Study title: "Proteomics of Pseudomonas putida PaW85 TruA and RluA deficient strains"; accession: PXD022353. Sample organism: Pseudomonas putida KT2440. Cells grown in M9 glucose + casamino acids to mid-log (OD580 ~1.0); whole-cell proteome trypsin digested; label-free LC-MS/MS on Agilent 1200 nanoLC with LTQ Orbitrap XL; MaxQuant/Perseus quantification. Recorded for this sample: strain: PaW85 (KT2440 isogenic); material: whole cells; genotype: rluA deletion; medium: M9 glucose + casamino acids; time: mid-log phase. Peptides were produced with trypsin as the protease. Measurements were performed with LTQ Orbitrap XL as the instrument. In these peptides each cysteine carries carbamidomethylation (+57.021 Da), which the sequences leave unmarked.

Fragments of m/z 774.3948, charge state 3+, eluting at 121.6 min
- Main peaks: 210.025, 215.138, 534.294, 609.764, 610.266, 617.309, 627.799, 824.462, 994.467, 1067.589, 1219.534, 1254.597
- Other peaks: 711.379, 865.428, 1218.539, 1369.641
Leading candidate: SARPELGIKDPYELNEAQYK
Assignment confidence: strong, 90%
Calculated monoisotopic mass: 2320.1699 Da; Explained intensity: 59%; Backbone bonds with an ion: 6 of 19; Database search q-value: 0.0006; Protein's organism: Pseudomonas putida; Measured neutral mass: 2320.163 Da
Peaks accounted for:
| m/z | ion |
|---|---|
| 534.294 | b10(2+) |
| 627.799 | y10(2+) |
| 711.379 | b7 |
| 824.462 | b8 |
| 865.428 | y7 |
| 994.467 | y8 |
| 1067.589 | b10 |
| 1254.597 | y10 |
| 1369.641 | y11 |